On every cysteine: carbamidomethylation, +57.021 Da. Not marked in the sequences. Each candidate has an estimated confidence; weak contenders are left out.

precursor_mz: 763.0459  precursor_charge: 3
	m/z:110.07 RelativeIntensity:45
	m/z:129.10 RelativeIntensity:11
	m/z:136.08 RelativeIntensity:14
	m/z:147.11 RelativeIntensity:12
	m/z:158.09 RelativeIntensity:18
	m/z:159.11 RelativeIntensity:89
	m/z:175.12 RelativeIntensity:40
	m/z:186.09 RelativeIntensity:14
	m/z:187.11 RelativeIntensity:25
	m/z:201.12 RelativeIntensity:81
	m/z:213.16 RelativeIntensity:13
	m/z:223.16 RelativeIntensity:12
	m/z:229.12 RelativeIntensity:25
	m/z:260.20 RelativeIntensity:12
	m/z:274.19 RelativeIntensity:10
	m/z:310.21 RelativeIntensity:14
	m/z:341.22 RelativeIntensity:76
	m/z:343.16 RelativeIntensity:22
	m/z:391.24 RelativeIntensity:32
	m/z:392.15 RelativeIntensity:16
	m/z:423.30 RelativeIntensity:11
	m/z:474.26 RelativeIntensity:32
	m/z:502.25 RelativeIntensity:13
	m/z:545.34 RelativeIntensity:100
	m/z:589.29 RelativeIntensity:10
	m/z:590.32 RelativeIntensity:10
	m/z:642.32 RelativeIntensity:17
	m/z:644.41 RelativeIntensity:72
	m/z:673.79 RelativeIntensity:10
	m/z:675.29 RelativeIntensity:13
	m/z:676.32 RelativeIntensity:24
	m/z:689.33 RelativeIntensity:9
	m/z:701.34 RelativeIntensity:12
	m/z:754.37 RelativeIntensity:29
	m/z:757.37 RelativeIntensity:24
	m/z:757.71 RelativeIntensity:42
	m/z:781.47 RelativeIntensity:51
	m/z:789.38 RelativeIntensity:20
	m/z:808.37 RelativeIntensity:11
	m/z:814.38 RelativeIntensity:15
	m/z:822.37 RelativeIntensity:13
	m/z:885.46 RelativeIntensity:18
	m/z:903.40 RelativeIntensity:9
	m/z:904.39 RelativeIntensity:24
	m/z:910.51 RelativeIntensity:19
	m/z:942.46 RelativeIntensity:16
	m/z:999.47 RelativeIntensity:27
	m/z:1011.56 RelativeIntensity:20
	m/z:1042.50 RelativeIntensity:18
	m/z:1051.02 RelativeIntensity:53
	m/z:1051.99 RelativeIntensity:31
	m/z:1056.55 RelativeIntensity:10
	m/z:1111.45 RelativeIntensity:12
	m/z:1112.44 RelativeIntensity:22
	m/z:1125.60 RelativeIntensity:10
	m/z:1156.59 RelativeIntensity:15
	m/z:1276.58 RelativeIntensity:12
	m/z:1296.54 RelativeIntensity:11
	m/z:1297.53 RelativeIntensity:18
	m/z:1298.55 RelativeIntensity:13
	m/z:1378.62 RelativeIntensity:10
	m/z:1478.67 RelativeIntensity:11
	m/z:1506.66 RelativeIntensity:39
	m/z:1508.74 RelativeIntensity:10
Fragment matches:
mz,ion
110.07,immonium H
136.08,immonium Y
158.09,y1-NH3
159.11,a2
175.12,y1
187.11,b2
201.12,int(TV)
213.16,int(VL)
391.24,y7^2
545.34,y5
644.41,y6
675.29,b6
757.37,parent-NH3^3
757.71,parent-NH3^3 iso1
781.47,y7
822.37,b14^2
910.51,y8
999.47,b9
1011.56,y9
1042.50,y18-NH3^2
1051.02,y18^2
1125.60,y10
1276.58,b11
1478.67,a13
1506.66,b13
Proposed peptide: SVGCDRPINYNTEHVGTVLR [99%]
Modified residues: only the fixed ones; Monoisotopic mass: 2286.1175 Da; Precursor error: -0.7 ppm; Share of listed intensity explained: 57%; Bond coverage: 10 of 19; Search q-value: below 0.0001; From protein: Prostaglandin reductase-3 (PTGR3, Q24K16); Position in protein: 215-234; Taxon: Bos taurus; Stretches of unproven order: S1-V2, G3-R6, P7-N9, G16-L19

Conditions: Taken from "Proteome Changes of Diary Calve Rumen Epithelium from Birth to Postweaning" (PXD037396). Sample species: Bos taurus. Experimental condition: strain: Holstein; material: rumen epithelium. The protein sample was treated with trypsin for digestion. The mass spectrometer used was Q Exactive HF, with HCD as the fragmentation method.